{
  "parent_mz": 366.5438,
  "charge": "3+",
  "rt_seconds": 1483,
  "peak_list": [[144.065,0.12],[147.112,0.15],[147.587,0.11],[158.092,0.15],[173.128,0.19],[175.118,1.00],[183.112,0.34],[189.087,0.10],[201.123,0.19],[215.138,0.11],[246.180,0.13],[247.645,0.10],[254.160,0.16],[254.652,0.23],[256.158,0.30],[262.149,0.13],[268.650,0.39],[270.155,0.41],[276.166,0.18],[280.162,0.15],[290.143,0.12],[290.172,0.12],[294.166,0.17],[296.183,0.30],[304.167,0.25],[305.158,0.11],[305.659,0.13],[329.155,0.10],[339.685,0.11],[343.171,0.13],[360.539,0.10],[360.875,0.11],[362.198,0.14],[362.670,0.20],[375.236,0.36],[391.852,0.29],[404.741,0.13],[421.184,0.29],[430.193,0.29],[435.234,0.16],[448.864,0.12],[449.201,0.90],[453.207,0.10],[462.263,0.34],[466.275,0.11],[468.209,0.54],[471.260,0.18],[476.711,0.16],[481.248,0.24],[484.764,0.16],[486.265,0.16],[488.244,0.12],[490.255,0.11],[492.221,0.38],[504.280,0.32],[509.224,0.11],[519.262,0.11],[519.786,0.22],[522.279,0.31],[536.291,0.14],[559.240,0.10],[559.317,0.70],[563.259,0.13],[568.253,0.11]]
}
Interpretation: RRPEPSLSR
Assignment confidence: firm
Share of listed intensity explained: 31%; Protein: Formin-2 (FMN2, Q9NZ56); Precursor neutral mass: 1096.610 Da; Residues the ladder does not order: R2-E4
Identified fragments: 175.118 -> y(1), 559.317 -> y(5), 270.155 -> b(4)^2, 375.236 -> y(3), 462.263 -> y(4), 522.279 -> b(4)-17, 296.183 -> b(2)-17, 471.260 -> y(8)^2, 280.162 -> y(5)^2, 158.092 -> y(1)-17, 362.198 -> b(6)^2, 262.149 -> y(2), 360.875 -> prec-18^3 isotope, 360.539 -> prec-18^3

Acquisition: The sample comes from Homo sapiens. Sample details: strain: RPTEC/TERT1; material: renal proximal tubular epithelial cells; genotype: APEX2 only; extract: streptavidin enrichment of biotinylated proteins. Protein cleavage by trypsin. Instrument | Q Exactive.